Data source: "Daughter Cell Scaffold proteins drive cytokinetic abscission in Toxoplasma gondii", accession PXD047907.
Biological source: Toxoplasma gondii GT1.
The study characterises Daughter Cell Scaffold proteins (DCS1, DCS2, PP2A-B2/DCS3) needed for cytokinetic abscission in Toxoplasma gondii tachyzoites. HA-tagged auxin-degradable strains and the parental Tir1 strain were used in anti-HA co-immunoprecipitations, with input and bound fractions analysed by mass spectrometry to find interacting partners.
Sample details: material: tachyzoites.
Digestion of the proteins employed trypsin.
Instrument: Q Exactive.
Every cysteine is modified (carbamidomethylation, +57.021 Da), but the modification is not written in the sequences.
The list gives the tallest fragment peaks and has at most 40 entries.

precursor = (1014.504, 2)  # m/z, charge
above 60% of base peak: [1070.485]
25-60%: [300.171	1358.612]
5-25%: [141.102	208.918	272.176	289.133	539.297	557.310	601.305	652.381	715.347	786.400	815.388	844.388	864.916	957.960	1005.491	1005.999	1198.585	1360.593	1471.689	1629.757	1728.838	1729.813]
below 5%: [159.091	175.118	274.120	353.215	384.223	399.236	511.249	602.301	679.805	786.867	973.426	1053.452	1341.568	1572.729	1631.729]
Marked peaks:
  1070.485 y9
  1358.612 y11
  300.171 b2
  864.916 y15++
  1629.757 y14
  1198.585 y10
  601.305 y5
  289.133 CK internal
  715.347 y6
  1471.689 y12
  815.388 y14++
  1005.999 precursor-NH3++
  539.297 b5-H2O
  272.176 a2
  1005.491 precursor-H2O++
  652.381 b6-H2O
  844.388 y7
  1728.838 y15
  957.960 y16++
  557.310 b5
  1341.568 y11-NH3
  1053.452 y9-NH3
  1572.729 y13
  274.120 IC internal
  973.426 y8
  786.867 y13++
  159.091 imm(W)
  679.805 y11++
  399.236 b3
  175.118 y1
Candidates:
* LWVGTICKPEENPNTNR [very high]
Modified residues: only the fixed ones | Monoisotopic mass: 2026.9895 Da | Intensity explained: 87% | Bonds covered: 13 of 16 | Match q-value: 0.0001 | Source protein: Uncharacterized protein (TGGT1_211030, A0A125YG58) | Stretches of unproven order: P13-N16